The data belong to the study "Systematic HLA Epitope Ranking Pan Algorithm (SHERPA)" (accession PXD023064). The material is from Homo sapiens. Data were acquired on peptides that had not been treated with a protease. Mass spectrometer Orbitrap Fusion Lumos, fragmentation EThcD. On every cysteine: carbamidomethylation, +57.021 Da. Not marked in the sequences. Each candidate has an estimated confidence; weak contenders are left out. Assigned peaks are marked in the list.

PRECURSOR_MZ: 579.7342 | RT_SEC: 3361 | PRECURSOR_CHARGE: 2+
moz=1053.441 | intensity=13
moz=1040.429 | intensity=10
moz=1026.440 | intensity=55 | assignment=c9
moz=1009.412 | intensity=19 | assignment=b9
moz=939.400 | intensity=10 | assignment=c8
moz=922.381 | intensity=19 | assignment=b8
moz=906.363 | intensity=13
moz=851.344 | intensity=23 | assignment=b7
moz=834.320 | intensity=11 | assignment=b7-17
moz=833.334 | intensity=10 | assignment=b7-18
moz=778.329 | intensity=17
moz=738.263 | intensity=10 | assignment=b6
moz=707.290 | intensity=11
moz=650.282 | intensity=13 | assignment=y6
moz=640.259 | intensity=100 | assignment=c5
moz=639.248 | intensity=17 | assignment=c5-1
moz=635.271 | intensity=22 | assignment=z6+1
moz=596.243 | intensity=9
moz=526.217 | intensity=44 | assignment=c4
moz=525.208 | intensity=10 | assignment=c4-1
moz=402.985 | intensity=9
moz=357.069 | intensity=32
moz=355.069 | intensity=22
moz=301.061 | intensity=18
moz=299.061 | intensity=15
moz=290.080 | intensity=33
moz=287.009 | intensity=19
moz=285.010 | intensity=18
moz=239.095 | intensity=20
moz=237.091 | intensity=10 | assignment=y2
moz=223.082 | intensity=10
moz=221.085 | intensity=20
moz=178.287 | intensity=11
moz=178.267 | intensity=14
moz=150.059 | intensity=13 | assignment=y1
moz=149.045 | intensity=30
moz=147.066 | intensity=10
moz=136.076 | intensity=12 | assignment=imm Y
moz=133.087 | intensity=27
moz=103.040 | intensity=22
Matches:
  ESYENDIASM, probability 0.99
Calculated monoisotopic mass: 1157.4547 Da
Matched intensity: 50%
Cleavages seen: 6 of 9
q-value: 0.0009
Protein's organism: Homo sapiens
Observed mass: 1157.454 Da
Order not fixed by the main ion series: E1-E4